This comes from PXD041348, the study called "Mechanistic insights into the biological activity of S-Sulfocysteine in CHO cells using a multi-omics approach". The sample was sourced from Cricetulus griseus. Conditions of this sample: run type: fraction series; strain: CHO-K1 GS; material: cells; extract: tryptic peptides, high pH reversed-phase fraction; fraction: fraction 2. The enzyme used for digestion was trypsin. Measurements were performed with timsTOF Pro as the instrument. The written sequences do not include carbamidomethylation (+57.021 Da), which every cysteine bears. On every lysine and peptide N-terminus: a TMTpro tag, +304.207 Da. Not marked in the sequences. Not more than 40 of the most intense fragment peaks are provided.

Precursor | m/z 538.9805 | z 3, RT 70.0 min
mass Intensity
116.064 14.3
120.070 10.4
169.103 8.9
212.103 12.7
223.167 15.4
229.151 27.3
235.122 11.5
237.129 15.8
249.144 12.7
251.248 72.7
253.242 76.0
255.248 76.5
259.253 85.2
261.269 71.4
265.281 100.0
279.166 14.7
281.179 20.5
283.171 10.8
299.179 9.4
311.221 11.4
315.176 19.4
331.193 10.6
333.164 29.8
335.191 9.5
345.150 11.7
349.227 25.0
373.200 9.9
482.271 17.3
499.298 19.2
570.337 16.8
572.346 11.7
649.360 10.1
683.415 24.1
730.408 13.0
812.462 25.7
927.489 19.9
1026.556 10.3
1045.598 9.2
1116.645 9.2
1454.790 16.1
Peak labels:
ion	m/z
y7	812.462
y6	683.415
y8	927.489
y4	499.298
y4-NH3	482.271
y5	570.337
b2-NH3	572.346
y9	1026.556
b7	1116.645
b6	1045.598
Candidate: QRVDEIAPNIR (prob. 0.99)
Monoisotopic mass: 1613.9174 Da; Backbone bonds with an ion: 6 of 10; Precursor neutral mass: 1613.920 Da; Order taken from the database: Q1-R2, P8-R11